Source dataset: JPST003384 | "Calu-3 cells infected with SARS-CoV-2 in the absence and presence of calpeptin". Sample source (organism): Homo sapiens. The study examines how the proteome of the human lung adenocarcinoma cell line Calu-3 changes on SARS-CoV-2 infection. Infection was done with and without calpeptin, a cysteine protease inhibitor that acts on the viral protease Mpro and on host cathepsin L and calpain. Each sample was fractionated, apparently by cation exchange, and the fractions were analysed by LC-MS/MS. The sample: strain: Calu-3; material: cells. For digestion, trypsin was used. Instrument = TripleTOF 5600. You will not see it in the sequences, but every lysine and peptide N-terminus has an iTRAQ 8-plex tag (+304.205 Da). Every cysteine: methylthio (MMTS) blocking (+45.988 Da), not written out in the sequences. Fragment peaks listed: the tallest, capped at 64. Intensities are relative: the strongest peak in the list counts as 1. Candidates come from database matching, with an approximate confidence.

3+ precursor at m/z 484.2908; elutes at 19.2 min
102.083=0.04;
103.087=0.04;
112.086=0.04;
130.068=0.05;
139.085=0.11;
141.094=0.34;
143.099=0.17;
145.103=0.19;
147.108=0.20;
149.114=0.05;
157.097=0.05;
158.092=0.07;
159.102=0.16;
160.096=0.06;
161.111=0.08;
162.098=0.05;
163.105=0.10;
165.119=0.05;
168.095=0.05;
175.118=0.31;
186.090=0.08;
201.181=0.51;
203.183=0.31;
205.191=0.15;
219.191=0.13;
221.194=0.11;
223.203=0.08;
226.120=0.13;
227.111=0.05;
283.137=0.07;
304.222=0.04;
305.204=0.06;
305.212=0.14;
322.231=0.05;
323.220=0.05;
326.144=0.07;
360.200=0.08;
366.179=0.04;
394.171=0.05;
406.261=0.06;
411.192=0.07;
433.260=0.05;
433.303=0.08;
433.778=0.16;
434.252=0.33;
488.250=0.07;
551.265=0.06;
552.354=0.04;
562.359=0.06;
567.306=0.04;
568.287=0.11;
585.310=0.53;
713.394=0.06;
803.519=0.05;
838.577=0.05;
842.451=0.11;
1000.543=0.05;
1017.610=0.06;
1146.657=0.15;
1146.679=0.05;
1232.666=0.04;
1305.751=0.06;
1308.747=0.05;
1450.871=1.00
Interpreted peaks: 175.118 -> y1 +R; 360.200 -> y3 +GQ; 488.250 -> y4 +Q; 585.310 -> y5 +P; 1017.610 -> y6 +K; 434.252 -> b1 +E; 433.778 -> b2^2 +K; 158.092 -> y1-NH3; 568.287 -> y5-NH3; 406.261 -> a1; 838.577 -> a2; 283.137 -> int PQG; 112.086 -> imm. R-NH3; 305.212 -> whole tag
Proposed sequence: EKPQGQR [high, 95%]
Modifications: only the fixed ones
Formula: C48[13C]14H107N19[15N]2O18
Precursor error: -0.5 ppm
Intensity explained: 27%
Bond coverage: 5 of 6
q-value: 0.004
Source protein: Echinoderm microtubule-associated protein-like 4 (EML4, Q9HC35)
Location: 120-126
Species: Homo sapiens
Precursor neutral mass: 1449.851 Da
Order not fixed by the main ion series: G5-Q6